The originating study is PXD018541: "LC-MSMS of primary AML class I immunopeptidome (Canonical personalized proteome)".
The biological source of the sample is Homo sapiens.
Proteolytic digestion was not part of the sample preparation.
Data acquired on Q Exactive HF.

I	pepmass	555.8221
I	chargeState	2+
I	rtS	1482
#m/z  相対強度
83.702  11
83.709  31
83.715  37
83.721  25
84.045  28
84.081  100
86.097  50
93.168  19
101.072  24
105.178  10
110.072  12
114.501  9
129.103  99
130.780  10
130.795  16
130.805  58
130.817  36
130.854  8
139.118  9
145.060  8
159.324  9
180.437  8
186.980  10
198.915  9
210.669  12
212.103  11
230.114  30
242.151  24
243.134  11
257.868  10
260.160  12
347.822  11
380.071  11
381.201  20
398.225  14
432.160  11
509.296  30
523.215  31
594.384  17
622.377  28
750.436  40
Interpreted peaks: {"84.045": "Q-NH3 immonium", "84.081": "K-NH3 immonium", "86.097": "L/I immonium", "101.072": "Q immonium", "110.072": "H immonium", "242.151": "y2-H2O", "243.134": "y2-NH3", "260.160": "y2", "381.201": "b3", "509.296": "b4", "594.384": "a5", "622.377": "b5", "750.436": "b6"}
Top candidate: RSHKIQTQL
Posterior probability: 0.99
Modifications: none | Molecular formula: C47H83N17O14 | Precursor error: -0.8 ppm | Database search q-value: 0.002 | Protein: Zinc phosphodiesterase ELAC protein 2 (ELAC2, Q9BQ52) | Position in protein: 381-389 | Organism: Homo sapiens | Neutral mass: 1109.630 Da | Residues whose order the peaks leave open: R1-H3, Q8-L9